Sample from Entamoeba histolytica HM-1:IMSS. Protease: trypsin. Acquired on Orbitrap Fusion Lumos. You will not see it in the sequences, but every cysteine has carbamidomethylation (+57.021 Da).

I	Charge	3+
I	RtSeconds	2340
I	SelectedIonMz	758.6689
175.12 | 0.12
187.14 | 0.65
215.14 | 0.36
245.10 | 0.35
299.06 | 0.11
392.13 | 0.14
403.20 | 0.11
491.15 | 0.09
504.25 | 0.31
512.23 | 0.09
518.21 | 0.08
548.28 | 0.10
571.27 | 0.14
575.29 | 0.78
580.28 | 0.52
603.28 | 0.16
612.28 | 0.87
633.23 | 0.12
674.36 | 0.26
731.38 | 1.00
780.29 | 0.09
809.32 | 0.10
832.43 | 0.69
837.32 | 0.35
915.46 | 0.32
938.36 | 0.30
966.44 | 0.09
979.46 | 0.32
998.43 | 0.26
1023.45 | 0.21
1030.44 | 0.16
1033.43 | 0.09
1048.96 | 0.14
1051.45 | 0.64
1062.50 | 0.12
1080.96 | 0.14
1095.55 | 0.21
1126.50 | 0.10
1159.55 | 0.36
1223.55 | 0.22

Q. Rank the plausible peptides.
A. ITGGCDKDGFPM(+15.99)M(+15.99)TGVATNNR
How sure: 99%

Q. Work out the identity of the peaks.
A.
* 175.12 = y1 +R
* 403.20 = y3 +NN
* 504.25 = y4 +T
* 575.29 = y5 +A
* 674.36 = y6 +V
* 731.38 = y7 +G
* 832.43 = y8 +T
* 979.46 = y9 +M(+15.99)
* 1126.50 = y10 +M(+15.99)
* 1223.55 = y11 +P
* 612.28 = y11++
* 1030.44 = y19++
* 1080.96 = y20++ +T
* 215.14 = b2 +IT
* 1051.45 = b10
* 915.46 = y9-CH4SO
* 1062.50 = y10-CH4SO
* 1159.55 = y11-CH4SO
* 580.28 = y11-CH4SO++
* 603.28 = y11-H2O++
* 1048.96 = y20-CH4SO++
* 1033.43 = b10-H2O
* 187.14 = a2
* 1023.45 = a10
* 245.10 = int. PM(+15.99)
* 392.13 = int. PM(+15.99)M(+15.99)